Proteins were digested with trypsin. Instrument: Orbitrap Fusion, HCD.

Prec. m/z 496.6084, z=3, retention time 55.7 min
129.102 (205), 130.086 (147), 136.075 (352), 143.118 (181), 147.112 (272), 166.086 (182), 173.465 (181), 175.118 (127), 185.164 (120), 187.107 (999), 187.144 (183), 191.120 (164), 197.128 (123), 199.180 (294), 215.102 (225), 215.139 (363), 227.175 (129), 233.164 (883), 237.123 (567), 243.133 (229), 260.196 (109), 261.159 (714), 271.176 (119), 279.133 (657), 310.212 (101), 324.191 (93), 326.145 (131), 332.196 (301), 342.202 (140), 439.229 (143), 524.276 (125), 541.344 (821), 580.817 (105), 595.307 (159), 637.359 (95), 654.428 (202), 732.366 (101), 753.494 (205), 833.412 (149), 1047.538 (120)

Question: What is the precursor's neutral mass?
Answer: Neutral mass = 3 × (m/z − 1.00728) = 1486.803 Da.

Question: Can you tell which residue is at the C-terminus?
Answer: K, lysine.

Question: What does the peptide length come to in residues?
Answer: 13 residues long.

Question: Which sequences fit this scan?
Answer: {"DVLLTLTHN(+0.98)GYIK": "95%"}

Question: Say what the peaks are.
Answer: y1-H2O at 129.102, y1-NH3 at 130.086, Y immonium at 136.075, y1 at 147.112, a2 at 187.107, b2 at 215.102, y2 at 260.196, y9^2+ at 524.276, y10^2+ at 580.817, y5 at 595.307, y11^2+ at 637.359, y6 at 732.366, y7 at 833.412, y9 at 1047.538

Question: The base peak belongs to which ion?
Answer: For m/z 187.107, the assignment is a2: the first 2 residues (DV), charge 1+, minus CO.

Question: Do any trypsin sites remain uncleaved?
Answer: The peptide contains none.